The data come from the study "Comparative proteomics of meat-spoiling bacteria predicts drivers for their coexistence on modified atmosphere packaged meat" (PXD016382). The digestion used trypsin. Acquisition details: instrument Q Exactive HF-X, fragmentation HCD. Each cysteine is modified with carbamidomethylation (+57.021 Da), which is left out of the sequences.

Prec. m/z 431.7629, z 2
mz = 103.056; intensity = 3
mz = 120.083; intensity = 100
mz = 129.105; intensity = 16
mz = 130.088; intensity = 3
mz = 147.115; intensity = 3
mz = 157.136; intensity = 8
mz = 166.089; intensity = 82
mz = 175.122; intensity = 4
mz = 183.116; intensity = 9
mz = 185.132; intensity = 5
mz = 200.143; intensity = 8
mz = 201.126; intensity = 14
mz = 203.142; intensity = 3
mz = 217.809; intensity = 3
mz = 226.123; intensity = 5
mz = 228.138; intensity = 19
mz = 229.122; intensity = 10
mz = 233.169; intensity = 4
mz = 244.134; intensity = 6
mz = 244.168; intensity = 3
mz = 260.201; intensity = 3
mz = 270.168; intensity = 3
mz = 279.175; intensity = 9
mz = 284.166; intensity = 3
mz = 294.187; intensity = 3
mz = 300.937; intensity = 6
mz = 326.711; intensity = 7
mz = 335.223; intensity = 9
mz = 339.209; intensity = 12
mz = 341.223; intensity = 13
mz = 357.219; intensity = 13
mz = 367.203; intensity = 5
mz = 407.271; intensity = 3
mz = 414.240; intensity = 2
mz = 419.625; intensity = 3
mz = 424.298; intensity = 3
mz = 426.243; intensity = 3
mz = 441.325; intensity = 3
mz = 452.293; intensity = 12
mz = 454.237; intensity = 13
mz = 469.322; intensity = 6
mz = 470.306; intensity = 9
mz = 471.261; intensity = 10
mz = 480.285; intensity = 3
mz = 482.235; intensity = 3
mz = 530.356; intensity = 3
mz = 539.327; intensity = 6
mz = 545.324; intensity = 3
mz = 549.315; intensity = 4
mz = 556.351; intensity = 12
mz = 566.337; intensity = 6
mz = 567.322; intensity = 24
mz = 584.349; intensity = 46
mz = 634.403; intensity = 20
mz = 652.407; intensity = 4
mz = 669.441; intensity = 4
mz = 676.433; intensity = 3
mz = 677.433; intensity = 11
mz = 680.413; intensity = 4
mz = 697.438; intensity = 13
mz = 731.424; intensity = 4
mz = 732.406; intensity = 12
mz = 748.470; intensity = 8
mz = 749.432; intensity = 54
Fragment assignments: y1 = 166.089, y2 = 279.175, y5 = 634.403, y6 = 749.432, b2 = 229.122, b3 = 357.219, b4 = 470.306, b5 = 584.349, b6 = 697.438, y6-H2O = 731.424, y6-NH3 = 732.406, b3-H2O = 339.209, b4-H2O = 452.293, b5-H2O = 566.337, b5-NH3 = 567.322, b5-NH3^2+ = 284.166, b6-NH3 = 680.413, a2 = 201.126, a5 = 556.351, a6 = 669.441, LN-CO internal = 200.143, LN internal = 228.138, DK internal = 244.134, LNL internal = 341.223, KLNL internal = 469.322, DKLN internal = 471.261, immonium F = 120.083
Likeliest peptide: IDKLNLF - 0.99
Molecular formula: C41H67N9O11
Calculated monoisotopic mass: 861.4960 Da
Intensity explained: 74%
Bond coverage: 6 of 6
Protein match: Aspartate aminotransferase (mtnE, A0A1D2LZ78)
Location: 384-390
Species: Brochothrix thermosphacta